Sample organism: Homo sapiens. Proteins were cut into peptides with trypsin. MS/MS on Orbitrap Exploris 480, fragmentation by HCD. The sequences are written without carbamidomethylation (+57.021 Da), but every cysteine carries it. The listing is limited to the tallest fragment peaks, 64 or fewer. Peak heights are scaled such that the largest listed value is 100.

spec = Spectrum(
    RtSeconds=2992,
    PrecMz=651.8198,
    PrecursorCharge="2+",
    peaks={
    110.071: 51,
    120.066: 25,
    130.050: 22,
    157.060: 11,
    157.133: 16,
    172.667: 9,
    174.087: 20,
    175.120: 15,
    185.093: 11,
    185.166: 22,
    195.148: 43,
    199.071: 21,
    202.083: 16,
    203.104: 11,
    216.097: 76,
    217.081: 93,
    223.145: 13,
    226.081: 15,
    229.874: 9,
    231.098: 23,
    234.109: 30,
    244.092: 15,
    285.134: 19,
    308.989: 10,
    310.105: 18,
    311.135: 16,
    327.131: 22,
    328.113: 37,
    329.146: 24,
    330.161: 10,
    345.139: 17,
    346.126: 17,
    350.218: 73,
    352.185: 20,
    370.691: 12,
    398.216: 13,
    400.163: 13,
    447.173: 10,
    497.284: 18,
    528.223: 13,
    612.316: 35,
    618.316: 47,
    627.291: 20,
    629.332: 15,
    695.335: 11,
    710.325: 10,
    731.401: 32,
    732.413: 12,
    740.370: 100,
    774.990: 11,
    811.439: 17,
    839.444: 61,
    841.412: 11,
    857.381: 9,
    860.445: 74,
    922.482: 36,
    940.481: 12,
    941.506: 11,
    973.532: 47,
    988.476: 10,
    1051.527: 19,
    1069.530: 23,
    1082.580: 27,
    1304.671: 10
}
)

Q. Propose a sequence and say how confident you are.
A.
1. VLHFDQVTENT [0.99]

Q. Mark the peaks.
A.
110.071 H immonium
120.066 y(1)
185.166 a(2)
195.148 b(2)-H2O
203.104 int(TE-CO)
216.097 y(2)-H2O
217.081 y(2)-NH3
231.098 int(TE)
234.109 y(2)
244.092 int(DQ)
285.134 int(HF)
345.139 y(3)-H2O
346.126 y(3)-NH3
350.218 b(3)
370.691 b(6)^2+
398.216 int(LHF)
400.163 int(HFD)
447.173 y(4)-NH3
497.284 b(4)
528.223 int(HFDQ)
612.316 b(5)
740.370 b(6)
839.444 b(7)
922.482 b(8)-H2O
940.481 b(8)
1051.527 b(9)-H2O
1069.530 b(9)

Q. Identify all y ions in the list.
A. y1 and y2.